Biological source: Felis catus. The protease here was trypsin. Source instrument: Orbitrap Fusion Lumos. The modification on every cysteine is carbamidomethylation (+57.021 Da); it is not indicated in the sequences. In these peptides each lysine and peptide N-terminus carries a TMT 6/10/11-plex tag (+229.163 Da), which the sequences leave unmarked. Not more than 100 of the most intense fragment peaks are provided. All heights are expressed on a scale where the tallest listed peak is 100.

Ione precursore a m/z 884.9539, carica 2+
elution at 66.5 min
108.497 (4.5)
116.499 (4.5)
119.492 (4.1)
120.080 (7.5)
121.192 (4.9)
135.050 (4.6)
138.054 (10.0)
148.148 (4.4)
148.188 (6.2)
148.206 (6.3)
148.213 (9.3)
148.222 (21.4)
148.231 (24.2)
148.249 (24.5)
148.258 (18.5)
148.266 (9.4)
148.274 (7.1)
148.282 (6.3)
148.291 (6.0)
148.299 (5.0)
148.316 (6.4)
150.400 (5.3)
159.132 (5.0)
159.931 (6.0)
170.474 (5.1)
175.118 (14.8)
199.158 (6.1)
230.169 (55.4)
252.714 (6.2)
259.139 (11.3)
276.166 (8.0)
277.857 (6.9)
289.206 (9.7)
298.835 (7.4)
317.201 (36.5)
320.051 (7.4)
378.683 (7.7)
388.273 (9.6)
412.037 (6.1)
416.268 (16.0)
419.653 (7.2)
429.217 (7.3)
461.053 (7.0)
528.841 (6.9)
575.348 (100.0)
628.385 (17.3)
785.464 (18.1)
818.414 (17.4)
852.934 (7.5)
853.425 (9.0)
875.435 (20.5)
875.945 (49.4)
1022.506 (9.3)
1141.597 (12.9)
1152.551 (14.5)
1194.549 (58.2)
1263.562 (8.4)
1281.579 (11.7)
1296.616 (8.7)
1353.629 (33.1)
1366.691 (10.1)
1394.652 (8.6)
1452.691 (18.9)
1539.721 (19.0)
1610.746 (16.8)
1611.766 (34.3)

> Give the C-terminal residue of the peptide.
R, arginine.

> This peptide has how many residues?
Residue count: 17.

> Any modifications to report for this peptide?
Nope.

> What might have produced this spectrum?
1) SVGGSGGSGFGDSLVTR (99%)

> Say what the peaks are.
mz,ion
575.348,y5
1194.549,b12
230.169,tag ion
875.945,precursor-18^2+
317.201,b1
1353.629,y15
875.435,b9
1452.691,y16
818.414,b8
416.268,b2
175.118,y1
1152.551,y12
1281.579,b13
259.139,y2-17
289.206,a1
388.273,a2
1022.506,b10
1296.616,y14
1394.652,b14
1263.562,b13-18
276.166,y2
120.080,imm(F)

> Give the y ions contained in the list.
y1, y2, y5, y12, y14, y15 and y16.